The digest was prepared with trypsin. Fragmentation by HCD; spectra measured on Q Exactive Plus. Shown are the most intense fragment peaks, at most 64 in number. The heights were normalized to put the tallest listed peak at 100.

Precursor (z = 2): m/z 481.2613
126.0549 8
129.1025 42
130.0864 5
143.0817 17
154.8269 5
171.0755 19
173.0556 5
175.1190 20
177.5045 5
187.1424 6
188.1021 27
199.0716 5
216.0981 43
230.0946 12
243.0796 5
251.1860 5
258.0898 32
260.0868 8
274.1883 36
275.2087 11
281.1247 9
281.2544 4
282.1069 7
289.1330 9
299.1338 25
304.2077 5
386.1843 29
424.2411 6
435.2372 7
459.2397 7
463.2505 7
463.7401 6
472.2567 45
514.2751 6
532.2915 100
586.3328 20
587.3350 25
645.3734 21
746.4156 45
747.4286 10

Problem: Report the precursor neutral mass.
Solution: Neutral mass: 960.508 Da; formula: (m/z − 1.00728) × 2.

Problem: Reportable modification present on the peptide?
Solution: Yes, the peptide is modified: carbamidomethylation on C6.

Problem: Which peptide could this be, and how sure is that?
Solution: NTTIPC(cam)KK
Assignment confidence: 99%
Next best: none found

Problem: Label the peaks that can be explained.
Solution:
| m/z | ion |
|---|---|
| 275.2087 | y2 |
| 435.2372 | y3 |
| 532.2915 | y4 |
| 645.3734 | y5 |
| 746.4156 | y6 |
| 424.2411 | y7++ |
| 216.0981 | b2 |
| 129.1025 | y1-H2O |
| 130.0864 | y1-NH3 |
| 199.0716 | b2-NH3 |
| 299.1338 | b3-H2O |
| 188.1021 | a2 |
| 472.2567 | precursor-H2O++ |
| 230.0946 | internal PC(cam)-CO |
| 258.0898 | internal PC(cam) |
| 289.1330 | internal C(cam)K |
| 386.1843 | internal PC(cam)K |